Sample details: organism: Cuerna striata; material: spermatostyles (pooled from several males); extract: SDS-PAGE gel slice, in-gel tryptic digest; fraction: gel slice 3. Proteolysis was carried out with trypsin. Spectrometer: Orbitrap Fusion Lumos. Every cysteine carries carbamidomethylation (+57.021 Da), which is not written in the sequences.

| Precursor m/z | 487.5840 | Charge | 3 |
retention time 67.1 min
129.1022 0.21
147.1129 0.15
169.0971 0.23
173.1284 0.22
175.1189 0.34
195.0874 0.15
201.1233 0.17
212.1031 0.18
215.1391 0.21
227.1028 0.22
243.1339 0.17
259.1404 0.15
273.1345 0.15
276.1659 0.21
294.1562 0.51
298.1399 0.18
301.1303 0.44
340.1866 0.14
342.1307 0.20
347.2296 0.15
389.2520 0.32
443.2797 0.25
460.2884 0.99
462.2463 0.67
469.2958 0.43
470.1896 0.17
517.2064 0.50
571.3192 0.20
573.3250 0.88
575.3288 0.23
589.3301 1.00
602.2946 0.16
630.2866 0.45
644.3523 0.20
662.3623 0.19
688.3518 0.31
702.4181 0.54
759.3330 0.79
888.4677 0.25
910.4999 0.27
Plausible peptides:
  HYSELELEAITR (99%)
Theoretical neutral mass: 1459.7307 Da
Precursor mass error: -0.4 ppm
Matched intensity: 50%
Bonds covered: 9 of 11
Observed mass: 1459.730 Da
Order not fixed by the main ion series: H1-Y2, S3-E4
Marked peaks: 175.1189 (y1+) | 215.1391 (int. IT) | 243.1339 (int. EL) | 259.1404 (y2-NH3+) | 273.1345 (a2+) | 276.1659 (y2+) | 301.1303 (b2+) | 389.2520 (y3+) | 460.2884 (y4+) | 517.2064 (b4+) | 571.3192 (y5-H2O+) | 589.3301 (y5+) | 602.2946 (a5+) | 630.2866 (b5+) | 702.4181 (y6+) | 759.3330 (b6+)
Further peaks fit a co-eluting peptide: HGVPALSIDPEISK (3+), giving 147.1129 (y1+) | 195.0874 (b2+) | 294.1562 (b3+) | 347.2296 (y3+) | 462.2463 (b5+) | 573.3250 (y5+) | 575.3288 (b6+) | 662.3623 (b7+) | 688.3518 (y6+) | 888.4677 (y8+)